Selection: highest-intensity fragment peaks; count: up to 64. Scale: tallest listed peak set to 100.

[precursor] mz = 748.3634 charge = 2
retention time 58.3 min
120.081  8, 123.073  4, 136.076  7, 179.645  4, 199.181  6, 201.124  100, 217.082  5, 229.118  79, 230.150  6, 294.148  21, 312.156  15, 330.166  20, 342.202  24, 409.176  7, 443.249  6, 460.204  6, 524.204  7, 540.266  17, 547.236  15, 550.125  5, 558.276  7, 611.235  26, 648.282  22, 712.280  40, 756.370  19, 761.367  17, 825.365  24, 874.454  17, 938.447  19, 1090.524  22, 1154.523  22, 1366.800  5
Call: DIISELLTSDDM[Oxidation]K (prob. 0.99)
PTMs: oxidation on M12
Elemental formula: C62H106N14O26S
Mass error: -0.1 ppm
Share of listed intensity explained: 90%
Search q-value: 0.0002
Protein match: FAST kinase domain-containing protein 2, mitochondrial (FASTKD2, Q9NYY8)
Protein's organism: Homo sapiens
Measured neutral mass: 1494.712 Da
Order taken from the database: D1-I2, S4-E5, M12-K13
Ion assignments: 201.12 (a2), 217.08 (internal-SE), 229.12 (b2), 230.15 (y2-CH4SO), 294.15 (y2), 312.16 (internal-ISE-H2O), 330.17 (internal-ISE), 342.20 (b3), 409.18 (y3), 443.25 (internal-IISE), 460.20 (y4-CH4SO), 524.20 (y4), 540.27 (b5-H2O), 547.24 (y5-CH4SO), 558.28 (b5), 611.24 (y5), 648.28 (y6-CH4SO), 712.28 (y6), 761.37 (y7-CH4SO), 825.37 (y7), 874.45 (y8-CH4SO), 938.45 (y8), 1090.52 (y10-CH4SO), 1154.52 (y10)

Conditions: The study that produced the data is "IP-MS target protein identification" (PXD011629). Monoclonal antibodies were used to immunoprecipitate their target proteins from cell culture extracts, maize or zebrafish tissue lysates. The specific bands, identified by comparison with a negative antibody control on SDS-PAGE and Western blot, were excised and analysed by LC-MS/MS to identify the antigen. Antibody cross-linked to CNBr-activated Sepharose 4B, pull-down from membrane or nuclear extracts; target band excised from Coomassie-stained SDS-PAGE, in-gel digested; LC-MS/MS on Q Exactive or LTQ Orbitrap Velos. Recorded for this sample: material: SDS-PAGE gel band of immunoprecipitate; treatment: immunoprecipitation with monoclonal antibody; extract: antibody pull-down, in-gel digest. The protease used was trypsin. Fragmentation technique: HCD.